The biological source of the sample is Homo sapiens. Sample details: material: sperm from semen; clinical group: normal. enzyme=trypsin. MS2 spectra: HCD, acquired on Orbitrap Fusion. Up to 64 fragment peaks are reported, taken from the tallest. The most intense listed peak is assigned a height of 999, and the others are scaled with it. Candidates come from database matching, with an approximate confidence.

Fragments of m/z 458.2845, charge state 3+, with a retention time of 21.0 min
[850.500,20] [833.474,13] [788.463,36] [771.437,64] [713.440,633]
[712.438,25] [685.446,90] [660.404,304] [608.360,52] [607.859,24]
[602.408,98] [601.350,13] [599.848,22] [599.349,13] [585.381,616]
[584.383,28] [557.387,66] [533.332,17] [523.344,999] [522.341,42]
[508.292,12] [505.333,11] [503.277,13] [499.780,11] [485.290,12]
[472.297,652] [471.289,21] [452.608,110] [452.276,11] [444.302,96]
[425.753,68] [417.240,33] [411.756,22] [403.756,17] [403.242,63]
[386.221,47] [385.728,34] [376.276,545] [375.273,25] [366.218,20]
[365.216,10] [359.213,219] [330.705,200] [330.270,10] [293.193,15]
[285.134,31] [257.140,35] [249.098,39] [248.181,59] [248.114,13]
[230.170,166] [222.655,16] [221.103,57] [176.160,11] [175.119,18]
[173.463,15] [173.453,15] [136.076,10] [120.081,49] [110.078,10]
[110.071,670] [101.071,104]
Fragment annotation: y1 +K[TMT6plex] 376.276; y2 +F 523.344; y3 +H 660.404; y3++ 330.705; y4 +Q 788.463; b1 +[TMT6plex]-E 359.213; b2 +I 472.297; b3 +I 585.381; b4 +Q 713.440; b5 +H 850.500; b5++ 425.753; y2-H2O 505.333; y4-NH3 771.437; y4-NH3++ 386.221; b5-NH3 833.474; b5-NH3++ 417.240; a2 444.302; a3 557.387; a4 685.446; p-H2O+++ 452.276; p-NH3+++ 452.608; int HF-CO 257.140; int HF 285.134; imm. Q 101.071; imm. H 110.071; imm. F 120.081; whole tag 230.170
Proposed sequence: [TMT6plex]-EIIQHFK[TMT6plex]
Estimated confidence: 99%
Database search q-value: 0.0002 | Order not fixed by the main ion series: none